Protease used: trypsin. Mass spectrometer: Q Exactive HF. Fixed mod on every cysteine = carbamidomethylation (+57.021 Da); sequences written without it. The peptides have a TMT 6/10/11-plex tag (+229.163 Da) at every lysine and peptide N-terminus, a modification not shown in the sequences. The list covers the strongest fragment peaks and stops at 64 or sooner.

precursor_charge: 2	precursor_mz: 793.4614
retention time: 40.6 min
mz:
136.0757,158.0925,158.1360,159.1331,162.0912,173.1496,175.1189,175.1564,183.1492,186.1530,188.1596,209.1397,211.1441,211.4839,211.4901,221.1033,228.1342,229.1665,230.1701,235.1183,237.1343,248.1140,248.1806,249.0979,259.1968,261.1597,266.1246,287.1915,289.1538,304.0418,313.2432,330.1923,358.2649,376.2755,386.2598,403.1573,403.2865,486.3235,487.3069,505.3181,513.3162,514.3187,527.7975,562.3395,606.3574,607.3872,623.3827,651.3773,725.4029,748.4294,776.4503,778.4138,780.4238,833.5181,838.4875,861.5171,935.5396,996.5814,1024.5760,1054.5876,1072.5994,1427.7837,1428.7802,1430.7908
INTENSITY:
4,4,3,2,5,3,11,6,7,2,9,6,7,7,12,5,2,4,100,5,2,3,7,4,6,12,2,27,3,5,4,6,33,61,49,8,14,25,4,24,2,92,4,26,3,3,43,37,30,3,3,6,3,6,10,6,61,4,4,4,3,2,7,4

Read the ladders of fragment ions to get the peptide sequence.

A precursor at m/z 793.4614 with charge 2+ means a neutral mass of 1584.908 Da.

With water plus a proton (19.018) as the starting point, the y ladder from the C-terminus reads:
y1 376.2755: +357.2577 = K(+229.16)
y2 505.3181: +129.0426 = E
y3 562.3395: +57.0214 = G
y4 725.4029: +163.0634 = Y
y5 838.4875: +113.0846 = L/I
y6 935.5396: +97.0521 = P
y7 1072.5994: +137.0598 = H
Remaining mass between the last y ion and MH+: 513.32 = possibly Q + R, after taking off the terminal +229.16

Here is the b series, read from the N-terminus and starting from a proton (1.007):
b1 287.1915: +286.1842 = G with the terminal +229.16
b2 386.2598: +99.0683 = V
b3 514.3187: +128.0589 = Q
b4 651.3773: +137.0586 = H
b5 748.4294: +97.0521 = P
b6 861.5171: +113.0877 = L/I
b7 1024.5760: +163.0589 = Y
Beyond the last b ion, up to the whole peptide (MH+, less water): 543.33 = possibly K(+229.16) + W

Match: GVQHPLYGEK, calculated mass 1584.903 Da. These steps cannot tell L from I.

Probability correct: 99%
What each peak is: 376.28: y1; 505.32: y2; 562.34: y3; 725.40: y4; 838.49: y5; 935.54: y6; 1072.60: y7; 287.19: b1; 386.26: b2; 514.32: b3; 651.38: b4; 748.43: b5; 861.52: b6; 1024.58: b7; 487.31: y2-H2O; 1054.59: y7-H2O; 527.80: y7-H2O++; 259.20: a1; 358.26: a2; 486.32: a3; 623.38: a4; 833.52: a6; 996.58: a7; 183.15: int PL-CO; 211.14: int PL; 228.13: int VQ; 235.12: int HP; 266.12: int QH; 136.08: imm. Y; 230.17: cleaved tag